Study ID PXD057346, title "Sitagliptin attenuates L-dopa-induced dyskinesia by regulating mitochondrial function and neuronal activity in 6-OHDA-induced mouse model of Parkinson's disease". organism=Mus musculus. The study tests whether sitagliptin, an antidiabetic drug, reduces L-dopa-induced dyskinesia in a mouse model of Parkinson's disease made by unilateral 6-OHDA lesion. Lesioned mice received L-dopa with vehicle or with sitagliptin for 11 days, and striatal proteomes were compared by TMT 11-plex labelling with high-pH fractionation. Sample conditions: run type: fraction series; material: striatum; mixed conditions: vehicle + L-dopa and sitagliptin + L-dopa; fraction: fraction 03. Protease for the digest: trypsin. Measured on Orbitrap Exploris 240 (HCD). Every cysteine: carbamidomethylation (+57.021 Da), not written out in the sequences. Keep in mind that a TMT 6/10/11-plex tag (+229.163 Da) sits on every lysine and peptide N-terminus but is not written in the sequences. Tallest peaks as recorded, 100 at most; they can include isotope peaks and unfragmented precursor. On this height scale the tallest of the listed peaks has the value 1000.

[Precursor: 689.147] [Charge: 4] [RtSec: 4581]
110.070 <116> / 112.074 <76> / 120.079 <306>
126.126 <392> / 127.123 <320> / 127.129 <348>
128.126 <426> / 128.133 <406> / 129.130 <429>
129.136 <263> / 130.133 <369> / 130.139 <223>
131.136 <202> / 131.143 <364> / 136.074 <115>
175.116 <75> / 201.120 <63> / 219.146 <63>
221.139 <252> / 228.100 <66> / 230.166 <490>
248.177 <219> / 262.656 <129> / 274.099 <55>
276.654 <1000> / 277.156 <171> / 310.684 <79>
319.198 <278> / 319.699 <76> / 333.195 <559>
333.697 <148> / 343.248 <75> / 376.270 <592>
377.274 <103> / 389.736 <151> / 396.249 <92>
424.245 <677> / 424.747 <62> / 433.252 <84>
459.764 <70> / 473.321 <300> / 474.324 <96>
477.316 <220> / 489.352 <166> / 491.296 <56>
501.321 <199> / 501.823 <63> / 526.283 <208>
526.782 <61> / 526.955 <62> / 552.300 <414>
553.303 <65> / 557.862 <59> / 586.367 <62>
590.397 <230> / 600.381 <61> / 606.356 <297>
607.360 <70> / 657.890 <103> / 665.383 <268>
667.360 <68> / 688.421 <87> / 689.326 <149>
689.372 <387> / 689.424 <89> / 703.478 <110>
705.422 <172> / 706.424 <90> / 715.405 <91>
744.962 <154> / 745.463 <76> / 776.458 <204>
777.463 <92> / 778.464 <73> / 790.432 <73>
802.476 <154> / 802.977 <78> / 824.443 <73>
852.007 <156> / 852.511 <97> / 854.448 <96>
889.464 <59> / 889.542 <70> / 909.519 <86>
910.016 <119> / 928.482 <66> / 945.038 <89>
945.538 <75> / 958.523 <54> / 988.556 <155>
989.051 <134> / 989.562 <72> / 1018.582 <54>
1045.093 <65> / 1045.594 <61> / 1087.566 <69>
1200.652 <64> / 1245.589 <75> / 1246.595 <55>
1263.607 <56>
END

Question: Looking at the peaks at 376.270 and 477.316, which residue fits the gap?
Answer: Gap 101.046: threonine (T), residue mass 101.048.

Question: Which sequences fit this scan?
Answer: GHQLLSADVDIKELAVETK
Estimated confidence: near certain
Alternative assignments: none in contention

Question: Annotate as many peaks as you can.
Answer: y1 (376.270); y2 (477.316); y3 (606.356); y4 (705.422); y5 (776.458); y6 (889.542); y7 (1018.582); y9^2 (744.962); y10^2 (802.476); y11^2 (852.007); y12^2 (909.519); y13^2 (945.038); y14^2 (988.556); y15^2 (1045.093); b2 (424.245); b3 (552.300); b3^2 (276.654); b4 (665.383); b4^2 (333.195); b5^2 (389.736); b6^2 (433.252); b8^2 (526.283); b7-18^2 (459.764); a2 (396.249); int LS (201.120); int SAD (274.099); int DIK (586.367); int IKE (600.381); int DIKE (715.405); immonium H (110.070); cleaved tag (230.166); reporter (126.126); reporter (127.123); reporter (127.129); reporter (128.126); reporter (128.133); reporter (129.130); reporter (129.136); reporter (130.133); reporter (130.139); reporter (131.136); reporter (131.143); b3^2 M+1 (277.156); b4^2 M+1 (333.697); y1 M+1 (377.274); b8^2 M+1 (526.782); b3 M+1 (553.303); y3 M+1 (607.360); y4 M+1 (706.424); y9^2 M+1 (745.463); y5 M+1 (777.463); y5 M+2 (778.464); y10^2 M+1 (802.977); y11^2 M+1 (852.511); y12^2 M+1 (910.016); y13^2 M+1 (945.538); y14^2 M+1 (989.051); y15^2 M+1 (1045.594)

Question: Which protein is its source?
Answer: Vesicle-fusing ATPase (Nsf, P46460), residues 416 to 434.